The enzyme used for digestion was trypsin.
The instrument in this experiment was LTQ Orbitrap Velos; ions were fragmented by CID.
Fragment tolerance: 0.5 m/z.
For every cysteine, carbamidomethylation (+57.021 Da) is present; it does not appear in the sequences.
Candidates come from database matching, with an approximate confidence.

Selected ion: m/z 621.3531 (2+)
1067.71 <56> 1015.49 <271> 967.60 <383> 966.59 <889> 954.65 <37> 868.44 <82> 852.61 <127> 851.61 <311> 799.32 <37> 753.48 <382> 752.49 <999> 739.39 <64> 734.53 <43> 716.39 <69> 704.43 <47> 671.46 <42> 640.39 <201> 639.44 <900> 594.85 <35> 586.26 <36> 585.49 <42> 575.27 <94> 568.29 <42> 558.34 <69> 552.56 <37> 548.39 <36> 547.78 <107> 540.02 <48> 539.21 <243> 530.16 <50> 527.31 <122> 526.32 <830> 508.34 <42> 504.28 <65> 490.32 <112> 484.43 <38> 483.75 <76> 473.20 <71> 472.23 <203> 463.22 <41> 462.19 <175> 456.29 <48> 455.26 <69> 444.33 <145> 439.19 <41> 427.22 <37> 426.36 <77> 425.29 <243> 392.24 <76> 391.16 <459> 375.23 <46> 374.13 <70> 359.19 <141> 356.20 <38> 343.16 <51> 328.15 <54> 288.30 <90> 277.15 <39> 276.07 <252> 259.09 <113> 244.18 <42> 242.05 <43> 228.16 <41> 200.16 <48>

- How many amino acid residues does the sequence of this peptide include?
  The peptide has 10 residues.

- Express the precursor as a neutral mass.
  With 1.00728 as the proton mass, (m/z − 1.00728) × 2 = 1240.692 Da.

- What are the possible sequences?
  FQDVLLTHLR, probability 0.99

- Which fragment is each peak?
  b2-NH3	259.09
b2	276.07
y2	288.30
b3-NH3	374.13
b3	391.16
b3 M+1	392.24
y3	425.29
a4	462.19
b4-H2O	472.23
b4	490.32
y4-H2O	508.34
y4	526.32
y4 M+1	527.31
y9(2+)	547.78
y5	639.44
y5 M+1	640.39
b6	716.39
y6-H2O	734.53
y6	752.49
y6 M+1	753.48
y7	851.61
y7 M+1	852.61
b8	954.65
y8	966.59
y8 M+1	967.60
b9	1067.71